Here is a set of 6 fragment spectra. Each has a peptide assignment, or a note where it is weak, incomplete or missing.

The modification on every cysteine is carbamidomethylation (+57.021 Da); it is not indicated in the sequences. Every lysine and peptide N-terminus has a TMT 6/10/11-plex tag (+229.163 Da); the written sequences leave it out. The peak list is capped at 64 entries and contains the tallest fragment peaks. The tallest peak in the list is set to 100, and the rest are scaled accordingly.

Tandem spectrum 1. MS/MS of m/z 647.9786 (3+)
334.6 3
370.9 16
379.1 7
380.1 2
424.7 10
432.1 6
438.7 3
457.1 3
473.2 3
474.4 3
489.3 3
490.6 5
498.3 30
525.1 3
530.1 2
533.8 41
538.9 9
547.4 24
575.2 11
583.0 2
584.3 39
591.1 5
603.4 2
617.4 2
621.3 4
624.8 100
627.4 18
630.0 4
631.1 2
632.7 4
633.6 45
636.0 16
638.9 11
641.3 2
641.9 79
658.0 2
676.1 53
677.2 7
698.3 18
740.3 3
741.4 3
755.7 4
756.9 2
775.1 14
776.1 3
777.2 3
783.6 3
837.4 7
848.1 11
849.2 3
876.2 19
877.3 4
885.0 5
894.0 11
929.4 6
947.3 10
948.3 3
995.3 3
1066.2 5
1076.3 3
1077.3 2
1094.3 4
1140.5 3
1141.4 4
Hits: {"SGVGSCAFATVEDYLH": "high"}
Elemental formula: C82[13C]4H129N20[15N]O28S
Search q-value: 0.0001
Peak labels: 424.7 (b7++), 432.1 (y3), 473.2 (b3), 498.3 (b8++), 530.1 (b4), 533.8 (b9++), 538.9 (y9-H2O++), 547.4 (y9++ or y4), 575.2 (b10-H2O++), 584.3 (b10++), 624.8 (b11-H2O++), 633.6 (b11++), 641.9 (precursor-H2O+++), 676.1 (y5), 677.2 (y5 M+1), 698.3 (b12++), 755.7 (b13++), 775.1 (y6), 776.1 (y6 M+1), 848.1 (b7), 849.2 (b7 M+1), 876.2 (y7), 877.3 (y7 M+1), 894.0 (b15++), 947.3 (y8), 948.3 (y8 M+1), 995.3 (b8), 1066.2 (b9), 1094.3 (y9)

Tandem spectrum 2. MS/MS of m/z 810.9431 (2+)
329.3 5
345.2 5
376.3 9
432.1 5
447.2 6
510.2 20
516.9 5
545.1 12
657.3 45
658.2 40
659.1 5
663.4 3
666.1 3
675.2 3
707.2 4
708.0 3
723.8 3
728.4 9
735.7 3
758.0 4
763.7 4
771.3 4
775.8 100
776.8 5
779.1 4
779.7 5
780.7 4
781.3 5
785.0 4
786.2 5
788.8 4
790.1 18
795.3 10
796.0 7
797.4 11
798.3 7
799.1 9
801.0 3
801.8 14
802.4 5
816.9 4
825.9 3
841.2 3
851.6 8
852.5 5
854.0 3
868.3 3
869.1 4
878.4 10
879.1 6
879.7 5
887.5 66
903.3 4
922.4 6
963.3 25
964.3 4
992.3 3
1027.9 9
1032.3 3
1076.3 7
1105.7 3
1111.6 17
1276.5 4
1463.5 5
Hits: {"DSLLPLQDTAYR": "high"}
Elemental formula: C69[13C]4H118N17[15N]O23
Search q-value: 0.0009
Peak labels: 345.2 (b1), 432.1 (b2), 510.2 (y4), 545.1 (b3), 801.8 (precursor-H2O++), 868.3 (b6), 963.3 (y8), 964.3 (y8 M+1), 1076.3 (y9), 1111.6 (b8), 1276.5 (y11)

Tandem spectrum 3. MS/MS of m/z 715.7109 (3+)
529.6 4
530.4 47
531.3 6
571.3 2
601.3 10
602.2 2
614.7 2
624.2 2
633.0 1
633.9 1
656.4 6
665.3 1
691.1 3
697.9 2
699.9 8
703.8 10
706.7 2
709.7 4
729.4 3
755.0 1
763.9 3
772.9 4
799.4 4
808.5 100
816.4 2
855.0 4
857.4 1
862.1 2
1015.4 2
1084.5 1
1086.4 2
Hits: {"QTAPGAEAEGSTSQAPGK": "fairly high"}
Elemental formula: C84[13C]8H151N23[15N]2O33
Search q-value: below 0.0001
Peak labels: 530.4 (y3), 601.3 (y4), 602.2 (y4 M+1), 699.9 (b13-H2O++), 709.7 (precursor-H2O+++), 729.4 (y5), 763.9 (b14-H2O++), 772.9 (b14++), 808.5 (y15++ or b15++), 1084.5 (b9)

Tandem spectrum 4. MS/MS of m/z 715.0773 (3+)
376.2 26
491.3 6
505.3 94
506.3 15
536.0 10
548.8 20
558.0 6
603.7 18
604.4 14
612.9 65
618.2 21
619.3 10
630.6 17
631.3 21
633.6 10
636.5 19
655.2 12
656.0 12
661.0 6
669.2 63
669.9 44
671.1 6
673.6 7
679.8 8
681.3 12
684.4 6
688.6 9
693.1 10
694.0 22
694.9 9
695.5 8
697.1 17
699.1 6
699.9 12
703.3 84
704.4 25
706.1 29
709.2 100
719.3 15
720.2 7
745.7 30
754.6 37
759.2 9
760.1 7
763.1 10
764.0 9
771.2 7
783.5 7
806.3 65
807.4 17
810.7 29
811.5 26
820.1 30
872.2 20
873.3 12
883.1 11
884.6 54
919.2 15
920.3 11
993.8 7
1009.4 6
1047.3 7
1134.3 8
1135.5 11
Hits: {"ETWILHSQISTIEK": "high"}
Elemental formula: C92[13C]8H161N21[15N]2O28
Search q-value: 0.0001
Peak labels: 376.2 (y1), 505.3 (y2), 506.3 (y2 M+1), 548.8 (b7++), 612.9 (b8++), 618.2 (y3 or a3), 636.5 (y9++), 669.2 (b9++), 693.1 (y10++), 709.2 (precursor-H2O+++), 719.3 (y4), 720.2 (y4 M+1), 759.2 (b4), 806.3 (y5), 807.4 (y5 M+1), 820.1 (b12++), 872.2 (b5), 873.3 (b5 M+1), 884.6 (b13++), 1009.4 (b6), 1047.3 (y7)

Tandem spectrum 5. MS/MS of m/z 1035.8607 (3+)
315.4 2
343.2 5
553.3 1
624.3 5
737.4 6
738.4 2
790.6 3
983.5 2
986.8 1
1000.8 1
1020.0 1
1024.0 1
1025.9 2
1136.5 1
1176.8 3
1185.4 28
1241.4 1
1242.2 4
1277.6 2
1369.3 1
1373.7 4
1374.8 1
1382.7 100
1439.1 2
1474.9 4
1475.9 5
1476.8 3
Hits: {"LPLALPPASQGCSSGGSGSSAGGSGNPRPPR": "low"}
Peak labels: 343.2 (b1), 553.3 (b3), 624.3 (b4), 737.4 (b5), 738.4 (b5 M+1), 790.6 (y26+++), 1185.4 (y26++ or b25++), 1277.6 (y28++)

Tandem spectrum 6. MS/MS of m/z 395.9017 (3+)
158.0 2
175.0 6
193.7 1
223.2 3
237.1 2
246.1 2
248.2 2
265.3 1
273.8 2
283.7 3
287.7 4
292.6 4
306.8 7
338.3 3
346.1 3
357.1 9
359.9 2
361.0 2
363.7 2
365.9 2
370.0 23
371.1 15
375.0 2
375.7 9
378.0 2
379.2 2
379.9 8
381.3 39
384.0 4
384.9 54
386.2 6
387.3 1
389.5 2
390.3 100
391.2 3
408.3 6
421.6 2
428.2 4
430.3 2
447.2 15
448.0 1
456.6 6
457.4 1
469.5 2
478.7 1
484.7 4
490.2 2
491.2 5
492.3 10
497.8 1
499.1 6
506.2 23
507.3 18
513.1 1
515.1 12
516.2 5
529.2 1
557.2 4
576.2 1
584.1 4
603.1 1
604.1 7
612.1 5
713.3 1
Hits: {"RSTPSGPVR": "high"}
Elemental formula: C47[13C]4H89N16[15N]O15
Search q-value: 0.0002
Peak labels: 175.0 (y1), 306.8 (y6++), 357.1 (y7++), 379.9 (b5++), 386.2 (b1), 387.3 (b1 M+1), 408.3 (b6++), 428.2 (y4), 456.6 (b7++), 506.2 (b8++), 515.1 (y5), 516.2 (y5 M+1), 557.2 (b3-NH3), 612.1 (y6)

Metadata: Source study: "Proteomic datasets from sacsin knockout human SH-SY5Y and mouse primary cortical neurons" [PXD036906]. Sample species: Mus musculus. Enzyme: trypsin. Fragmentation mode: CID. Fragment m/z values are accurate only to about 0.5.